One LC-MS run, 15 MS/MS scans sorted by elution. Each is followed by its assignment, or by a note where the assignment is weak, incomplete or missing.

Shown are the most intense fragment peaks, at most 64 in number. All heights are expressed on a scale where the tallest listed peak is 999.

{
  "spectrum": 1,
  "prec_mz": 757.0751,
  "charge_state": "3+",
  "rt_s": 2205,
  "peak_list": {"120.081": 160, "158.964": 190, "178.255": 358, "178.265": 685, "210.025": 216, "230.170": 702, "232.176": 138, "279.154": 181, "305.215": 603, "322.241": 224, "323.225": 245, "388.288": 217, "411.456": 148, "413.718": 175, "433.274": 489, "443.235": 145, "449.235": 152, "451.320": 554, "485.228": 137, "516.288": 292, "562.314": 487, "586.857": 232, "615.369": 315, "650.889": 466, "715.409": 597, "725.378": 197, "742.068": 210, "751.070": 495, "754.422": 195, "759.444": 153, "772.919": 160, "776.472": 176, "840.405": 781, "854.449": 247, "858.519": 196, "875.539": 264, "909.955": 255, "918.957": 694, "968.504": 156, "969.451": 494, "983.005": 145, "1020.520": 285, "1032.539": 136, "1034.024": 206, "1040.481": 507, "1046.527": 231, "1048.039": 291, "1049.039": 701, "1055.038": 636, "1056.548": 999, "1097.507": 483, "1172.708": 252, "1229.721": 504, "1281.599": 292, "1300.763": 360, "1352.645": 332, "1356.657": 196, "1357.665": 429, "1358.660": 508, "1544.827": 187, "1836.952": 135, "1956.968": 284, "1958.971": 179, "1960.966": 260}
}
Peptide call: [+304.2071]-QEYDESGPSIVH[+15.9949]RK[+304.2071], probability 20%; [+304.2071]-QEYDESGP[+15.9949]SIVHRK[+304.2071], probability 15%
Assigned peaks, taking the likeliest candidate: whole tag = 305.215; b1 = 433.274; y1 = 451.320; b2 = 562.314; y9++ = 650.889; y10++ = 715.409; b3 = 725.378; parent-H2O+++ = 751.070; y11++ = 772.919; b4 = 840.405; y12++ = 854.449; b13++ = 909.955; y13++ = 918.957; b5 = 969.451; y9 = 1300.763; y11 = 1544.827; y13 = 1836.952

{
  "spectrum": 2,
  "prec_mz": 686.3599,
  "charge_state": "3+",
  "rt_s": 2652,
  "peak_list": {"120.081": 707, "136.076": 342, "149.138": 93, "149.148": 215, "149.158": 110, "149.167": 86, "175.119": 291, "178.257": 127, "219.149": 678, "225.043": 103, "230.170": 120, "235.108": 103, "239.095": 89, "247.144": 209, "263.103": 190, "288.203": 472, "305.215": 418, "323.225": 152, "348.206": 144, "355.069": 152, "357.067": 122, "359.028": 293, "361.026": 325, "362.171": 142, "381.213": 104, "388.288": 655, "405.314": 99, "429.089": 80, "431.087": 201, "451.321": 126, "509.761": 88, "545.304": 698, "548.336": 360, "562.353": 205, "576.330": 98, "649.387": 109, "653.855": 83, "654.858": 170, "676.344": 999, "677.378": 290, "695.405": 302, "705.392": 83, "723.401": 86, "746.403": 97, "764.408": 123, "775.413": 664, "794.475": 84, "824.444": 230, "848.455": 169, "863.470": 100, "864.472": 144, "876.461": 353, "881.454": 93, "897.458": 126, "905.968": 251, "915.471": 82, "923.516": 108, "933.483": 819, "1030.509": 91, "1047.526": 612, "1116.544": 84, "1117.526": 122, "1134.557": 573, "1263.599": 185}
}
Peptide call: VFDK[+304.2071]ESNGTVMGAELR, probability 99%
Molecular formula: C82[13C]7H146N22[15N]2O29S | Backbone bonds with an ion: 12 of 15 | Organism: Mus musculus | Order not fixed by the main ion series: V1-F2, G12-E14
Assigned peaks: immonium F = 120.081; y1 = 175.119; a2 = 219.149; int FD-CO = 235.108; b2 = 247.144; int FD = 263.103; y2 = 288.203; whole tag = 305.215; b3 = 362.171; y5 = 545.304; int DK[+304.2071] = 548.336; int K[+304.2071]E = 562.353; int K[+304.2071]ES = 649.387; y6 = 676.344; int DK[+304.2071]E = 677.378; int FDK[+304.2071] = 695.405; int DK[+304.2071]ES = 764.408; y7 = 775.413; b4 = 794.475; int FDK[+304.2071]E = 824.444; y13++ = 848.455; y8 = 876.461; y14-NH3++ = 897.458; y14++ = 905.968; y9-H2O = 915.471; b5 = 923.516; y9 = 933.483; y10 = 1047.526; y11-H2O = 1116.544; y11-NH3 = 1117.526; y11 = 1134.557; y12 = 1263.599

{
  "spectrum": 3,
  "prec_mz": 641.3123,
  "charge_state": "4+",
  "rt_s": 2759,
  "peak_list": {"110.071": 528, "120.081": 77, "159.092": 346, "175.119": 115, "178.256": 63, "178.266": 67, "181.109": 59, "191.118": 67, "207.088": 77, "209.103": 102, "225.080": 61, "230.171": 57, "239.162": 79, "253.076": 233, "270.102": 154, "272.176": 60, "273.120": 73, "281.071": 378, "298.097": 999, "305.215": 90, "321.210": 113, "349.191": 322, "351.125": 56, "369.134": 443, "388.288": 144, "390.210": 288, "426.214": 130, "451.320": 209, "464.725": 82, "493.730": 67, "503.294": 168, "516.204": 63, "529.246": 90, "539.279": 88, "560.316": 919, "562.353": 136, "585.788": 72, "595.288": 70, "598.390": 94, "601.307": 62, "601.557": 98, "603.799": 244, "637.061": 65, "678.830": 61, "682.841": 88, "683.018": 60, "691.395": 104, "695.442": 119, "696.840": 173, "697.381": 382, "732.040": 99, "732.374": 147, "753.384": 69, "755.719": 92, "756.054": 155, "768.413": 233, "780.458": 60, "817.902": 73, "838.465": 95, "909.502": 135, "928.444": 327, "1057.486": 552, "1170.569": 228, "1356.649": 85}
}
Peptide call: C[+57.0215]HAFEK[+304.2071]EWIEC[+57.0215]AHGIGGTR, probability 99%
Molecular formula: C105[13C]7H169N31[15N]2O32S2 | Backbone bonds with an ion: 15 of 18 | Organism: Mus musculus | Order not fixed by the main ion series: E5-K6, G16-T18
Assigned peaks: immonium H = 110.071; immonium F = 120.081; immonium W = 159.092; y1 = 175.119; int HA-CO = 181.109; int HA = 209.103; a2 = 270.102; b2 = 298.097; whole tag = 305.215; y7++ = 349.191; b3-H2O = 351.125; b3 = 369.134; y4 = 390.210; y9++ = 464.725; y5 = 503.294; b4 = 516.204; y10++ = 529.246; b6++ = 539.279; y6 = 560.316; int EK[+304.2071] = 562.353; y11++ = 585.788; b7-NH3++ = 595.288; y18++++ = 601.307; y18++++ M+1 = 601.557; b7++ = 603.799; parent-NH3++++ = 637.061; y12++ = 678.830; y15+++ = 683.018; int EK[+304.2071]E = 691.395; b8++ = 696.840; y7 = 697.381; y16+++ = 732.040; y16+++ M+1 = 732.374; b9++ = 753.384; y17+++ = 755.719; y17+++ M+1 = 756.054; y8 = 768.413; int AFEK[+304.2071] = 780.458; b10++ = 817.902; int FEK[+304.2071]E = 838.465; y9 = 928.444; y10 = 1057.486; y11 = 1170.569; y12 = 1356.649

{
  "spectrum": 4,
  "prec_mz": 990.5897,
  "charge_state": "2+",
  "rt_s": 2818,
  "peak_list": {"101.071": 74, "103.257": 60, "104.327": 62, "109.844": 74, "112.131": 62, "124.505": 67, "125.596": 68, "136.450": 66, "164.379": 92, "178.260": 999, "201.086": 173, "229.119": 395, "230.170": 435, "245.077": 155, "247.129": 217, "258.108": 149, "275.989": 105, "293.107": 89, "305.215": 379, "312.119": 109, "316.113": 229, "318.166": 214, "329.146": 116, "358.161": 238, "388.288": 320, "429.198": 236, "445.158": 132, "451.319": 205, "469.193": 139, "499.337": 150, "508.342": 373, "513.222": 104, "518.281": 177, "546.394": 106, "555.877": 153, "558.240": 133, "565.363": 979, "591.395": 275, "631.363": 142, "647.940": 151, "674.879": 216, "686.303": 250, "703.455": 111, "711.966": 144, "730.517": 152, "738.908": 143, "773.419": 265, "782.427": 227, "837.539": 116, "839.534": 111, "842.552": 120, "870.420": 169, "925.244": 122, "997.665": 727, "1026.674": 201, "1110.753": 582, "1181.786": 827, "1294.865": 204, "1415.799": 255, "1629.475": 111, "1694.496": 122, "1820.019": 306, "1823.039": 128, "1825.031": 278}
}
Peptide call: LDEAEQLALK[+304.2071]GGK[+304.2071], probability 50%; LDEAEQIALK[+304.2071]GGK[+304.2071], probability 50%
Assigned peaks, taking the likeliest candidate: immonium Q = 101.071; int EA = 201.086; b2 = 229.119; int DE = 245.077; int EQ = 258.108; whole tag = 305.215; int DEA = 316.113; int AEQ = 329.146; b3 = 358.161; b4 = 429.198; int DEAE = 445.158; y1 = 451.319; y2 = 508.342; int LK[+304.2071] = 546.394; b5 = 558.240; y3 = 565.363; y6++ = 591.395; y7++ = 647.940; b6 = 686.303; y8-NH3++ = 703.455; y8++ = 711.966; int LALK[+304.2071] = 730.517; b8 = 870.420; y4 = 997.665; y5 = 1110.753; y6 = 1181.786; y7 = 1294.865; b10 = 1415.799

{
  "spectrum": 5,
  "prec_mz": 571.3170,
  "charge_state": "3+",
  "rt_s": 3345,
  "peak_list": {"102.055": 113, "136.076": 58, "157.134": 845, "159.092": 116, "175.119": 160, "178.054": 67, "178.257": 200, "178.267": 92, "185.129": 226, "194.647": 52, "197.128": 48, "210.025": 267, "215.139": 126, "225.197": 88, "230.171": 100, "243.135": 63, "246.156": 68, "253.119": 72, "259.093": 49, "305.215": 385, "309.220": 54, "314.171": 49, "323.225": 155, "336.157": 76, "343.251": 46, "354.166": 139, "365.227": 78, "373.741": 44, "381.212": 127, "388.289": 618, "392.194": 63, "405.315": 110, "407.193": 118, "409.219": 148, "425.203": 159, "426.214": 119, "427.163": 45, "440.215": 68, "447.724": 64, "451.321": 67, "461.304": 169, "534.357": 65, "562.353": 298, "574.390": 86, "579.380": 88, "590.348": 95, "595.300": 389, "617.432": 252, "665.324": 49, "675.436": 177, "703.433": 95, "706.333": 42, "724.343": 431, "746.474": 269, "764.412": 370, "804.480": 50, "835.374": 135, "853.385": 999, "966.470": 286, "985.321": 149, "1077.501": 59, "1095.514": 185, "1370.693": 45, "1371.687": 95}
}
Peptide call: AIK[+304.2071]ELEEWYAR, probability 99%
Molecular formula: C73[13C]7H123N17[15N]2O22 | Backbone bonds with an ion: 9 of 10 | Organism: Mus musculus | Order not fixed by the main ion series: A1-I2
Assigned peaks: immonium E = 102.055; immonium Y = 136.076; a2 = 157.134; immonium W = 159.092; y1 = 175.119; b2 = 185.129; int EL-CO = 215.139; int EL = 243.135; y2 = 246.156; int EE = 259.093; whole tag = 305.215; b3++ = 309.220; b4-NH3++ = 365.227; b4++ = 373.741; y3-NH3 = 392.194; y3 = 409.219; int K[+304.2071]E-CO = 534.357; int K[+304.2071]E = 562.353; y4 = 595.300; b3 = 617.432; int IK[+304.2071]E = 675.436; y5-H2O = 706.333; y5 = 724.343; b4 = 746.474; y9++ = 764.412; int K[+304.2071]ELE = 804.480; y6-H2O = 835.374; y6 = 853.385; y7 = 966.470; y8-H2O = 1077.501; y8 = 1095.514

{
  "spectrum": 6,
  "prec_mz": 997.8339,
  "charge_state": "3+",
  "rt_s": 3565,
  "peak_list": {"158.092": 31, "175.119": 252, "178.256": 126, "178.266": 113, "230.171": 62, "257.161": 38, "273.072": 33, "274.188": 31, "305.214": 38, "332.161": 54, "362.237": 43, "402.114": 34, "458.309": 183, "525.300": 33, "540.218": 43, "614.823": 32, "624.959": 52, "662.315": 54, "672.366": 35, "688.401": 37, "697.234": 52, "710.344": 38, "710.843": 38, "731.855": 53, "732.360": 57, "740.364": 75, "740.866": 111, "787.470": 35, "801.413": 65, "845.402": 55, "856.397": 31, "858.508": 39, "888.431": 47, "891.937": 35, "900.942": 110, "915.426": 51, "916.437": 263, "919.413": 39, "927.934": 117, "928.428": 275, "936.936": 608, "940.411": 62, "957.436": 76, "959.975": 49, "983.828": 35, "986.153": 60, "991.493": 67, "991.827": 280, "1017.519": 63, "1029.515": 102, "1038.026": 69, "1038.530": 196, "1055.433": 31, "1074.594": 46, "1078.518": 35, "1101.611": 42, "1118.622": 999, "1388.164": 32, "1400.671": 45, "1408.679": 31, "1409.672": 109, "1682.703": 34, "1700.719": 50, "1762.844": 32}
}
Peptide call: [+304.2071]-GYFEDRRPSANC[+57.0215]DPYAVTEAIVR at M+1, probability 99%
Molecular formula: C124[13C]7H201N35[15N]2O41S | Backbone bonds with an ion: 14 of 22 | Order not fixed by the main ion series: P8-D13, P14-Y15, T18-E19, A20-I21
Assigned peaks: y1-NH3 = 158.092; y1 = 175.119; y2-NH3 = 257.161; y2 = 274.188; whole tag = 305.214; int PYA = 332.161; b1 = 362.237; y4 = 458.309; b2 = 525.300; b7++ = 614.823; b3 = 672.366; y6 = 688.401; y7 = 787.470; b4 = 801.413; y8 = 858.508; b5 = 916.437; b13-H2O++ = 927.934; b13-NH3++ = 928.428; b13++ = 936.936; y17++ = 959.975; parent-H2O+++ = 991.493; parent-NH3+++ = 991.827; y18-NH3++ = 1029.515; y18++ = 1038.026; y18++ M+1 = 1038.530; y10 = 1118.622; b22++ = 1408.679; y16 = 1762.844

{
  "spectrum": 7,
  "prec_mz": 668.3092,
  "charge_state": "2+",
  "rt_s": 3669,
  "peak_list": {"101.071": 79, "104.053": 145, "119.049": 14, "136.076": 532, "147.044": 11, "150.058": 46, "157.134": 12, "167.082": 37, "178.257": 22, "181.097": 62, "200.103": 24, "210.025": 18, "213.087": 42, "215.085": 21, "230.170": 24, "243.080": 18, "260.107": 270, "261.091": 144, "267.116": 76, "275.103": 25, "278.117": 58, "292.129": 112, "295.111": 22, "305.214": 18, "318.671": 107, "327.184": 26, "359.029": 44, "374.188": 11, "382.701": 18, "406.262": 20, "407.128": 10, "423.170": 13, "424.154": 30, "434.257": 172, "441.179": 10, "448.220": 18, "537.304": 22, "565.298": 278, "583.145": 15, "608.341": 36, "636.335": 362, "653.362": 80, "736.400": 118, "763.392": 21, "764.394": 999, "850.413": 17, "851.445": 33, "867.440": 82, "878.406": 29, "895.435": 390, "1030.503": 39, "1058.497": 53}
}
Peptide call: [+304.2071]-EMAQMYQM, probability 99%
Molecular formula: C50[13C]7H91N11[15N]2O17S3 | Backbone bonds with an ion: 7 of 7 | Organism: Mus musculus | Order not fixed by the main ion series: none
Assigned peaks: immonium Q = 101.071; immonium M = 104.053; immonium Y = 136.076; y1 = 150.058; int AQ = 200.103; y2-H2O = 260.107; y2-NH3 = 261.091; int MY-CO = 267.116; y2 = 278.117; int YQ = 292.129; int MY = 295.111; whole tag = 305.214; a1 = 406.262; y3-H2O = 423.170; y3-NH3 = 424.154; b1 = 434.257; y3 = 441.179; a2 = 537.304; b2 = 565.298; a3 = 608.341; b3 = 636.335; a4 = 736.400; b4 = 764.394; a5 = 867.440; b5-NH3 = 878.406; b5 = 895.435; a6 = 1030.503; b6 = 1058.497

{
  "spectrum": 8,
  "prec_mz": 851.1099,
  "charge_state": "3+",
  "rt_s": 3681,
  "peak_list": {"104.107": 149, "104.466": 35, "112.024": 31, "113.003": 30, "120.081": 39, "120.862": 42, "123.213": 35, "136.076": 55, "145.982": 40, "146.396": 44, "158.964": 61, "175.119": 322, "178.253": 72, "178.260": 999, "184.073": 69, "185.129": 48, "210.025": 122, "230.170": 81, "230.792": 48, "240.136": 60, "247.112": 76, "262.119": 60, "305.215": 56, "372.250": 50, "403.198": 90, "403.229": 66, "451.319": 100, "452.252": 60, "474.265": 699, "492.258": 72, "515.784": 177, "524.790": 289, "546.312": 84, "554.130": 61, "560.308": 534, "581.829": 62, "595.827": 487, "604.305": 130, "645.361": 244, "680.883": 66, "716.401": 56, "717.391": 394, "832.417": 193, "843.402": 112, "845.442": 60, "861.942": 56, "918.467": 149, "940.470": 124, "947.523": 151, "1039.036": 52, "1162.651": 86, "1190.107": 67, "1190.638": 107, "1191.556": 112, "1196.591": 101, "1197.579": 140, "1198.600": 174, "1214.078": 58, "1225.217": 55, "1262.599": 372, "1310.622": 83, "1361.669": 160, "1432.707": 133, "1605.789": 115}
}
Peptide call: [+304.2071]-RGTGGVDTAAVAD[-18.0106]VYDISNIDR, probability 85%
Molecular formula: C102[13C]7H176N30[15N]2O38 | Backbone bonds with an ion: 11 of 21 | Organism: Mus musculus | Order not fixed by the main ion series: R1-D7, D13-Y15, S18-N19, I20-D21
Assigned peaks: immonium Y = 136.076; y1 = 175.119; whole tag = 305.215; y3 = 403.229; b7++ = 474.265; b8-H2O++ = 515.784; b8++ = 524.790; b9++ = 560.308; b10++ = 595.827; y5 = 604.305; b11++ = 645.361; b12++ = 680.883; b5-NH3 = 716.401; y6 = 717.391; y7 = 832.417; b7 = 947.523; a10 = 1162.651; b10 = 1190.638; y10 = 1191.556; y11 = 1262.599; y12 = 1361.669; y13 = 1432.707

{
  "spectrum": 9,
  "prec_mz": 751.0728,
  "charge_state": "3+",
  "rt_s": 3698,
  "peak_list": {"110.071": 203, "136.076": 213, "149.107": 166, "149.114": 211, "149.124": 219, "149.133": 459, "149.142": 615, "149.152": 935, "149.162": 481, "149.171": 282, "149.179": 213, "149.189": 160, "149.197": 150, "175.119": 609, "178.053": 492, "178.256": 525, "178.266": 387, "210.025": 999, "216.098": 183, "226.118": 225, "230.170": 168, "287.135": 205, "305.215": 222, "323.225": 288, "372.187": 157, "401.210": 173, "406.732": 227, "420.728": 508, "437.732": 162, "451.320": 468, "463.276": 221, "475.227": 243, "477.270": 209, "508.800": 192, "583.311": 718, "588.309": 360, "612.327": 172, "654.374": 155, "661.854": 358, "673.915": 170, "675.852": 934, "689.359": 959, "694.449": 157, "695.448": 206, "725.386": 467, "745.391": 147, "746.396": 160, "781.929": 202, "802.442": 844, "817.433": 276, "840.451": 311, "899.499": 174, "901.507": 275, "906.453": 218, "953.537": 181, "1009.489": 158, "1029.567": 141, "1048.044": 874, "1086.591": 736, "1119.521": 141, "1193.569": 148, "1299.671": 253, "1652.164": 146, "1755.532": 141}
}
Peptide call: [+304.2071]-RSYELPDGQVITIGNER, probability 99%
Molecular formula: C91[13C]7H160N26[15N]2O32 | Backbone bonds with an ion: 10 of 16 | Organism: Mus musculus | Order not fixed by the main ion series: R1-E4, P6-D7, G14-E16
Assigned peaks: immonium Y = 136.076; y1 = 175.119; y2-NH3 = 287.135; whole tag = 305.215; b4++ = 420.728; y4 = 475.227; b5++ = 477.270; b7++ = 583.311; y5 = 588.309; b9++ = 675.852; y6 = 689.359; b10++ = 725.386; parent-NH3+++ = 745.391; b11++ = 781.929; y7 = 802.442; b4 = 840.451; y8 = 901.507; b5 = 953.537; y9 = 1029.567; y10 = 1086.591

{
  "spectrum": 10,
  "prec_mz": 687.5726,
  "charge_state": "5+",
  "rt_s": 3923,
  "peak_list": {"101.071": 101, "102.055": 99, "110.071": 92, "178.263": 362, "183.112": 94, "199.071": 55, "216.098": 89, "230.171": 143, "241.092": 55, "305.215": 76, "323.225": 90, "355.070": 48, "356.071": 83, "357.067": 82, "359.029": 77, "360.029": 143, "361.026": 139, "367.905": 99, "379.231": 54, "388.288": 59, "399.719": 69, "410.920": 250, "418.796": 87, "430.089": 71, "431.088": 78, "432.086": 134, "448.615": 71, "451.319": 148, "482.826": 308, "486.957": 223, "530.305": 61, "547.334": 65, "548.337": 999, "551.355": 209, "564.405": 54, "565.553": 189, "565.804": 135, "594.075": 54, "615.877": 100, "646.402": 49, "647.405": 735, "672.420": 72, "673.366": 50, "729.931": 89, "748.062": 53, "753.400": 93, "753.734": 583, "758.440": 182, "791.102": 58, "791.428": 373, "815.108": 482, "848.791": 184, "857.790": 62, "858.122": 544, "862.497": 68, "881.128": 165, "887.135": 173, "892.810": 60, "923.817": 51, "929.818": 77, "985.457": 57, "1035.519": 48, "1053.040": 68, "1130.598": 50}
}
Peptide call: [+304.2071]-K[+304.2071]VQHELDEAEERADIAESQVN[-17.0265]K[+304.2071], probability 75%
Assigned peaks: immonium Q = 101.071; immonium E = 102.055; immonium H = 110.071; int SQ = 216.098; whole tag = 305.215; b4+++ = 367.905; b5+++ = 410.920; b2++ = 418.796; b6+++ = 448.615; y1 = 451.319; b3++ = 482.826; b7+++ = 486.957; y2 = 548.337; b4++ = 551.355; b5++ = 615.877; y3 = 647.405; b6++ = 672.420; b7++ = 729.931; b14+++ = 753.734; y4-NH3 = 758.440; b15+++ = 791.428; b16+++ = 815.108; b17+++ = 858.122; y5 = 862.497; b18+++ = 887.135; b19+++ = 929.818

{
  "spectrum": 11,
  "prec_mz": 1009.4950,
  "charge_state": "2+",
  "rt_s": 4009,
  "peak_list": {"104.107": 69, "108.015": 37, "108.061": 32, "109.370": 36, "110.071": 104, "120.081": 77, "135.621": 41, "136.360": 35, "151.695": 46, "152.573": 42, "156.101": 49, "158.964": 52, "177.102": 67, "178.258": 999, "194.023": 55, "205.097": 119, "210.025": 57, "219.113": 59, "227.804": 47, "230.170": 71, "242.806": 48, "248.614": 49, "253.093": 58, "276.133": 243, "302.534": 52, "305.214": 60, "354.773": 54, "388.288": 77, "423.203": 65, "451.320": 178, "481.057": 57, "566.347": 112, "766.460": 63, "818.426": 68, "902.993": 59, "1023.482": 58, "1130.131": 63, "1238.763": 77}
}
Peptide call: GFAFVTFDDHDTVDK[+304.2071], probability 90%
Molecular formula: C86[13C]7H133N19[15N]2O29 | Backbone bonds with an ion: 6 of 14 | Order not fixed by the main ion series: G1-F2, V5-D11, T12-V13
Assigned peaks: immonium H = 110.071; immonium F = 120.081; a2 = 177.102; b2 = 205.097; b3 = 276.133; whole tag = 305.214; b4 = 423.203; y1 = 451.320; y2 = 566.347; y4 = 766.460

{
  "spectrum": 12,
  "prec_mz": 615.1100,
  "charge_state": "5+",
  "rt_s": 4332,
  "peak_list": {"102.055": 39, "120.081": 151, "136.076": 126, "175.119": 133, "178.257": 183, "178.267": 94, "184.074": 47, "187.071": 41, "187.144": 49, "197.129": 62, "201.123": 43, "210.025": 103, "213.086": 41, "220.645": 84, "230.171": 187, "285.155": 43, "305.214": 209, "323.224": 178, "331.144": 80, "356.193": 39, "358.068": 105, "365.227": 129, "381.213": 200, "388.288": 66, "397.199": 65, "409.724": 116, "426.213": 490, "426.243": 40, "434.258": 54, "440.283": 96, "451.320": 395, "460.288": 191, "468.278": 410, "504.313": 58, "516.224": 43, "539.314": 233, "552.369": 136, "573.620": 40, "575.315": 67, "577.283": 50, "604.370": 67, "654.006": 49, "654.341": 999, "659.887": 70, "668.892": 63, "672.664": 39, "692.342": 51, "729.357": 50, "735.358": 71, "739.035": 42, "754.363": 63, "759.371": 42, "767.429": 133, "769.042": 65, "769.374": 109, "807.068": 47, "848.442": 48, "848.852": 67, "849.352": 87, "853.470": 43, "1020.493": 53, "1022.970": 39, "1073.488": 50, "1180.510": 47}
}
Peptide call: [+304.2071]-YADLTEDQLPSC[+57.0215]ESLK[+304.2071]DTIAR plus a calcium ion in place of two protons (+37.947 Da), site not determined, probability 90%
Organism: Mus musculus
Assigned peaks: immonium E = 102.055; immonium Y = 136.076; y1 = 175.119; whole tag = 305.214; a1 = 440.283; y4 = 460.288; b1 = 468.278; y6++ = 504.313; b2 = 539.314; y12+++ = 573.620; y5 = 575.315; y8++ = 604.370; y14+++ = 654.006; b3 = 654.341; y15+++ = 692.342; y16+++ = 735.358; y10-NH3++ = 759.371; b4 = 767.429; y17+++ = 769.042; y17+++ M+1 = 769.374

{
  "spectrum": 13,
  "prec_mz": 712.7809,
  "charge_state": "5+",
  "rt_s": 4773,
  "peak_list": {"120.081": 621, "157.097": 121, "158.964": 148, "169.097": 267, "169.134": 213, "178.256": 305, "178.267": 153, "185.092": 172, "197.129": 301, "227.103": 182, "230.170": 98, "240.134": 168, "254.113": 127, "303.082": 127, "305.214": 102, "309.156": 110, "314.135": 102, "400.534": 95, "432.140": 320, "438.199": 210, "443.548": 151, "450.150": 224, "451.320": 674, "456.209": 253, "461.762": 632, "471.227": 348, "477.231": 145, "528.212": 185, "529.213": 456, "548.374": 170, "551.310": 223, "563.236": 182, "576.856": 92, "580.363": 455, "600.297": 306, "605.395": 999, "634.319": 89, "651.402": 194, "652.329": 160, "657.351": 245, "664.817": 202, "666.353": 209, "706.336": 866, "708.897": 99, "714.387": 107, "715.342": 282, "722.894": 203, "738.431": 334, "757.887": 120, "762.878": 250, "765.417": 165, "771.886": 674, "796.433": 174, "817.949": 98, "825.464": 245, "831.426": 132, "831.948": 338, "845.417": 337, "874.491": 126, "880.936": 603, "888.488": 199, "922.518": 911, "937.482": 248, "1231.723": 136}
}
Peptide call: [+304.2071]-RRGSGS[+79.9663]VDETLFALPAASEPVIPSSAEK[+304.2071], probability 70%; [+304.2071]-RRGS[+79.9663]GSVDETLFALPAASEPVIPSSAEK[+304.2071], probability 25%
Organism: Mus musculus
Assigned peaks, taking the likeliest candidate: immonium F = 120.081; int PS-CO = 157.097; int PA = 169.097; int PV-CO = 169.134; int PS = 185.092; int PV = 197.129; int EP = 227.103; int PAA = 240.134; whole tag = 305.214; int SEP = 314.135; b8+++ = 400.534; b9+++ = 443.548; y1 = 451.320; int PAASE = 456.209; y6++ = 461.762; b10+++ = 477.231; b8-H3PO4++ = 551.310; y2 = 580.363; b8++ = 600.297; y3 = 651.402; b9++ = 664.817; b10-H3PO4++ = 666.353; b10-H2O++ = 706.336; b10++ = 715.342; b11-H3PO4++ = 722.894; y4 = 738.431; b11-H2O++ = 762.878; b11++ = 771.886; b12-H3PO4++ = 796.433; y5 = 825.464; b13-H3PO4++ = 831.948; b12++ = 845.417; b13++ = 880.936; b14-H3PO4++ = 888.488; y6 = 922.518; b14++ = 937.482; y9 = 1231.723

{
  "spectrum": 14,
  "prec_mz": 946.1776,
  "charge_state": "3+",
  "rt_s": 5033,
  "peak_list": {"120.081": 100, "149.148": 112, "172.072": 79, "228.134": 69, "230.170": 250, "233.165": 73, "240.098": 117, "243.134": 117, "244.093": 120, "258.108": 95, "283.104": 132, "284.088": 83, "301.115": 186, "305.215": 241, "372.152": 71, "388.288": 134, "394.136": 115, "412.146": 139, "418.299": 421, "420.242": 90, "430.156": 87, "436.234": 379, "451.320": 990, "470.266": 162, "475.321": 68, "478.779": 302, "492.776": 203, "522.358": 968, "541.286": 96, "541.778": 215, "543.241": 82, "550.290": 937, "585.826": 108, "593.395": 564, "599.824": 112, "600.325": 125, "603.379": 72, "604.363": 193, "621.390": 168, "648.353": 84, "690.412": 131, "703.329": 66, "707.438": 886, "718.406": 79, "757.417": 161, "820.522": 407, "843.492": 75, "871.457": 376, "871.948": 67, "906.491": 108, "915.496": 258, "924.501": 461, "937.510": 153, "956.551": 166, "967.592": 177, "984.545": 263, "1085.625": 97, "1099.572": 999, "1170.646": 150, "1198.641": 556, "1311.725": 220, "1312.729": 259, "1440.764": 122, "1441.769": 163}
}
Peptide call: [+304.2071]-LGEH[+15.9949]NINVLEGNEQFVNSAK[+304.2071], probability 40%
Assigned peaks: immonium F = 120.081; int EGN-H2O = 283.104; int EGN = 301.115; whole tag = 305.215; int NEQ = 372.152; b1 = 418.299; int EGNE = 430.156; b5++ = 436.234; y1 = 451.320; b2 = 475.321; b6++ = 492.776; y2 = 522.358; b7-NH3++ = 541.286; b3 = 604.363; b4 = 757.417; b5 = 871.457; a6 = 956.551; b6 = 984.545

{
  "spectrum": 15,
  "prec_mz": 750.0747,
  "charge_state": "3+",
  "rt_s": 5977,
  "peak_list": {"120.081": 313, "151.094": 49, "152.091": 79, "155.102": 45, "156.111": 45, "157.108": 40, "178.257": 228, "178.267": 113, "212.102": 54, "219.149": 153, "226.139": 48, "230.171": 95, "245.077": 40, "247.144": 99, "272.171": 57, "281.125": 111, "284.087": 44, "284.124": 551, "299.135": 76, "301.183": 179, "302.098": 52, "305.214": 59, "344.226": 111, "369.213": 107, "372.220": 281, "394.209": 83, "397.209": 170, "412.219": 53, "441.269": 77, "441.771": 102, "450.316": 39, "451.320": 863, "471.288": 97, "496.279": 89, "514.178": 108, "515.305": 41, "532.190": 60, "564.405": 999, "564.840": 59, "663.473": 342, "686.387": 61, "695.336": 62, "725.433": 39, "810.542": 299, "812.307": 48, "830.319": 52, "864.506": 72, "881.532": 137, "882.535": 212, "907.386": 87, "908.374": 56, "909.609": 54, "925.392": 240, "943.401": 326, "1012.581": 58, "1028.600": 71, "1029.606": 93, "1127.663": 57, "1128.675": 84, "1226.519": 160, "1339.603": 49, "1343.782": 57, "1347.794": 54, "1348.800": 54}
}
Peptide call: EGDETPNSIPADIVFVIK[+304.2071], probability 99%
Molecular formula: C95[13C]7H163N21[15N]2O33 | Backbone bonds with an ion: 10 of 17 | Organism: Mus musculus | Order not fixed by the main ion series: E1-D3, E4-T5, P6-S8, P10-D12
Assigned peaks: immonium F = 120.081; int PN = 212.102; int VF-CO = 219.149; int DE = 245.077; int VF = 247.144; int PNS-H2O = 281.125; b3-H2O = 284.087; int PAD = 284.124; int PNS = 299.135; b3 = 302.098; whole tag = 305.214; int SIPA = 369.213; int IPAD = 397.209; int PNSI = 412.219; y1 = 451.320; int PADIV = 496.279; b5-H2O = 514.178; b5 = 532.190; y2 = 564.405; y3 = 663.473; y4 = 810.542; b8-H2O = 812.307; b8 = 830.319; y5 = 909.609; b9-H2O = 925.392; b9 = 943.401; b12 = 1226.519; b13 = 1339.603

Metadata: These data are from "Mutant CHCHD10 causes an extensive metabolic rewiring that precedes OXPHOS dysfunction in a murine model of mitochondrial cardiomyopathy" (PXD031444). Sample source (organism): Mus musculus. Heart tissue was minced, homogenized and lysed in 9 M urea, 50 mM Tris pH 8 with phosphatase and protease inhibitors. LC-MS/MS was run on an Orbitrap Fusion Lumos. Recorded for this sample: material: heart. Digest: trypsin. Instrument and fragmentation method: Orbitrap Fusion Lumos, HCD.